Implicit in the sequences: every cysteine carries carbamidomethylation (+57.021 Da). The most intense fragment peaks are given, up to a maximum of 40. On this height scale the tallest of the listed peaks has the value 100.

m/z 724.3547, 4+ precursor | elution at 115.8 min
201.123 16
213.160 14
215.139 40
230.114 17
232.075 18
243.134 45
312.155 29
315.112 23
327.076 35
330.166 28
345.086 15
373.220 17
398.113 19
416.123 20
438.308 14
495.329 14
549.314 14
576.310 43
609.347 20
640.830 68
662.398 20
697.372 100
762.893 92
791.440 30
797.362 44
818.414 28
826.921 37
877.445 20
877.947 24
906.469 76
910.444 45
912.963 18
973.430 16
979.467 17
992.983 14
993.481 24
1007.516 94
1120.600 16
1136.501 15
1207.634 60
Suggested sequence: CN[Ammonia-loss]SAGKPVICATQMLESMVAHPRPTR, 0.40
Matched peaks: 213.160 [internal VI] | 215.139 [internal LE-CO] | 230.114 [internal TQ] | 232.075 [internal CA] | 243.134 [internal LE] | 312.155 [internal LES-H2O] | 327.076 [b3-H2O] | 330.166 [internal LES] | 345.086 [b3] | 373.220 [y3] | 398.113 [b4-H2O] | 416.123 [b4] | 438.308 [internal KPVI] | 576.310 [y10^2] | 609.347 [y5-NH3] | 640.830 [y11^2] | 697.372 [y12^2] | 762.893 [y13^2] | 797.362 [b8] | 818.414 [y14-NH3^2] | 826.921 [y14^2] | 877.445 [y15^2] | 877.947 [y15^2 isotope] | 910.444 [b9] | 912.963 [y16^2] | 992.983 [y17^2] | 993.481 [y17^2 isotope]

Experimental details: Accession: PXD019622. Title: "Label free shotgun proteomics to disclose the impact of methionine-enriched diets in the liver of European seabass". The sample originates from Dicentrarchus labrax. Sample details: material: liver; time: 85 days of feeding. The proteins were cleaved with trypsin. Instrument: Q Exactive.